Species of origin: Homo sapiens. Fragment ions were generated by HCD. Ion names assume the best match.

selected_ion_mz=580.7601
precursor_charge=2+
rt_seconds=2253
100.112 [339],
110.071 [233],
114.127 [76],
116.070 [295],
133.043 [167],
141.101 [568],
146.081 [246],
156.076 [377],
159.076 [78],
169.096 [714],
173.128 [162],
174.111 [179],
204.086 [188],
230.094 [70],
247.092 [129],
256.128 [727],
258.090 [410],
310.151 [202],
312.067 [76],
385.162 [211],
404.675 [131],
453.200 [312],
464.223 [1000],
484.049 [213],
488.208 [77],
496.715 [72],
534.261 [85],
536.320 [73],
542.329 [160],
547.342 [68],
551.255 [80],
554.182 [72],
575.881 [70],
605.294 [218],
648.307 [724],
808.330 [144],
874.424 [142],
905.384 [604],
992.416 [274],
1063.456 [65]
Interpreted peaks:
110.07 H immonium
133.04 C(cam) immonium
141.10 a2
156.08 y1
159.08 internal AS
169.10 b2
230.09 internal PC(cam)-CO
256.13 b3
258.09 internal PC(cam)
310.15 y3
404.68 y8++
453.20 y9++
464.22 y5
496.72 y10++
551.26 y6
648.31 y7
808.33 y8
905.38 y9
992.42 y10
1063.46 y11
Hits:
* PASPC(cam)PSPGPGH, probability 99%
Formula: C49H73N15O16S
Protein: MAP7 domain-containing protein 1 (MAP7D1, Q3KQU3)
Taxon: Homo sapiens
Neutral mass: 1159.506 Da
Order taken from the database: P8-G9, P10-G11